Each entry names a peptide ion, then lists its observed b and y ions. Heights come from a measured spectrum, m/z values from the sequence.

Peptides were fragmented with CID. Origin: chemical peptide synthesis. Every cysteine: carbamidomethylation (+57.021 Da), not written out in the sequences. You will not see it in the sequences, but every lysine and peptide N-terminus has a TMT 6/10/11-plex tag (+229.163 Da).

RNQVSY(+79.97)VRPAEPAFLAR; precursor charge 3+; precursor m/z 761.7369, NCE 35
359.240 ... 10 <y(3)+>;
364.224 ... 20 <b(4)++>;
386.271 ... 40 <b(1)+>;
407.740 ... 10 <b(5)++>;
500.314 ... 30 <b(2)+>;
506.309 ... 20 <y(4)+>;
529.255 ... 30 <b(6)++>;
564.320 ... 60 <y(10)++>;
577.346 ... 10 <y(5)+>;
578.789 ... 40 <b(7)++>;
613.854 ... 30 <y(11)++>;
628.373 ... 50 <b(3)+>;
656.840 ... 150 <b(8)++>;
674.398 ... 350 <y(6)+>;
705.366 ... 20 <b(9)++>;
727.441 ... 50 <b(4)+>;
735.369 ... 999 <y(12)++>;
740.885 ... 50 <b(10)++>;
778.885 ... 20 <y(13)++>;
803.441 ... 20 <y(7)+>;
805.406 ... 310 <b(11)++>;
828.419 ... 80 <y(14)++>;
853.932 ... 10 <b(12)++>;
874.478 ... 10 <y(8)+>;
889.451 ... 50 <b(13)++>;
892.448 ... 30 <y(15)++>;
949.470 ... 200 <y(16)++>;
962.985 ... 170 <b(14)++>;
971.531 ... 400 <y(9)+>;
1019.527 ... 160 <b(15)++>;
1055.046 ... 260 <b(16)++>;
1057.503 ... 30 <b(6)+>;
1156.571 ... 30 <b(7)+>

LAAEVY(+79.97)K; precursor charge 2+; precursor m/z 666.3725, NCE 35
343.254 ... 619 <b(1)+>;
376.276 ... 679 <y(1)+>;
414.291 ... 899 <b(2)+>;
485.328 ... 759 <b(3)+>;
495.249 ... 20 <y(6)++>;
614.371 ... 799 <b(4)+>;
619.305 ... 639 <y(2)+>;
713.440 ... 430 <b(5)+>;
718.374 ... 619 <y(3)+>;
847.416 ... 30 <y(4)+>;
918.453 ... 969 <y(5)+>;
956.469 ... 330 <b(6)+>;
989.491 ... 999 <y(6)+>

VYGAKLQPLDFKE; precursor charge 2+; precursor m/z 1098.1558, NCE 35
329.239 ... 30 <b(1)+>;
492.302 ... 50 <b(2)+>;
505.318 ... 120 <y(2)+>;
549.323 ... 40 <b(3)+>;
609.850 ... 50 <y(8)++>;
620.361 ... 50 <b(4)+>;
652.387 ... 689 <y(3)+>;
714.953 ... 20 <b(9)++>;
767.414 ... 100 <y(4)+>;
772.466 ... 140 <b(10)++>;
788.479 ... 50 <y(9)++>;
823.998 ... 30 <y(10)++>;
846.000 ... 20 <b(11)++>;
852.508 ... 80 <y(11)++>;
880.498 ... 20 <y(5)+>;
934.040 ... 200 <y(12)++>;
977.551 ... 999 <y(6)+>;
1024.629 ... 220 <b(12)++>;
1105.609 ... 20 <y(7)+>;
1218.693 ... 709 <y(8)+>;
1315.814 ... 10 <b(8)+>;
1428.898 ... 70 <b(9)+>;
1543.925 ... 559 <b(10)+>;
1575.951 ... 50 <y(9)+>;
1646.988 ... 20 <y(10)+>;
1690.993 ... 30 <b(11)+>;
1704.010 ... 60 <y(11)+>;
1867.073 ... 80 <y(12)+>

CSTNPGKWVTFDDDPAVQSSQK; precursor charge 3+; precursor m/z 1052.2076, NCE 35
376.276 ... 136 <y(1)+>;
578.281 ... 45 <b(3)+>;
591.366 ... 91 <y(3)+>;
602.331 ... 136 <b(7)++>;
678.398 ... 136 <y(4)+>;
692.323 ... 227 <b(4)+>;
695.371 ... 272 <b(8)++>;
744.905 ... 363 <b(9)++>;
789.376 ... 136 <b(5)+>;
795.429 ... 91 <b(10)++>;
806.457 ... 182 <y(5)+>;
868.963 ... 136 <b(11)++>;
905.525 ... 136 <y(6)+>;
926.477 ... 636 <b(12)++>;
976.562 ... 45 <y(7)+>;
983.990 ... 636 <b(13)++>;
1041.504 ... 363 <b(14)++>;
1073.615 ... 999 <y(8)+>;
1125.549 ... 136 <b(16)++>;
1175.083 ... 136 <b(17)++>;
1188.642 ... 227 <y(9)+>;
1203.656 ... 45 <b(7)+>;
1232.150 ... 45 <y(18)++>;
1239.112 ... 91 <b(18)++>;
1303.669 ... 182 <y(10)+>;
1418.696 ... 45 <y(11)+>;
1666.812 ... 45 <y(13)+>

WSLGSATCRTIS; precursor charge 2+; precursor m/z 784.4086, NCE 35
416.250 ... 180 <b(1)+>;
476.283 ... 30 <y(4)+>;
503.282 ... 150 <b(2)+>;
616.366 ... 170 <b(3)+>;
624.821 ... 440 <b(9)++>;
636.313 ... 50 <y(5)+>;
673.387 ... 100 <b(4)+>;
675.345 ... 629 <b(10)++>;
731.887 ... 999 <b(11)++>;
737.361 ... 70 <y(6)+>;
760.419 ... 190 <b(5)+>;
808.398 ... 70 <y(7)+>;
831.456 ... 120 <b(6)+>;
895.430 ... 80 <y(8)+>;
932.504 ... 160 <b(7)+>;
952.452 ... 330 <y(9)+>;
1065.536 ... 140 <y(10)+>;
1092.535 ... 60 <b(8)+>;
1152.568 ... 400 <y(11)+>

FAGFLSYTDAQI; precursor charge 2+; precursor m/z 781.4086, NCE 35
260.160 ... 30 <y(2)+>;
331.198 ... 10 <y(3)+>;
377.239 ... 40 <b(1)+>;
446.225 ... 20 <y(4)+>;
448.276 ... 40 <b(2)+>;
505.297 ... 20 <b(3)+>;
547.272 ... 70 <y(5)+>;
652.366 ... 999 <b(4)+>;
710.336 ... 90 <y(6)+>;
765.450 ... 380 <b(5)+>;
797.368 ... 50 <y(7)+>;
852.482 ... 260 <b(6)+>;
910.452 ... 30 <y(8)+>;
1015.545 ... 320 <b(7)+>;
1114.542 ... 10 <y(10)+>;
1116.593 ... 160 <b(8)+>;
1185.579 ... 20 <y(11)+>;
1231.620 ... 100 <b(9)+>;
1302.657 ... 200 <b(10)+>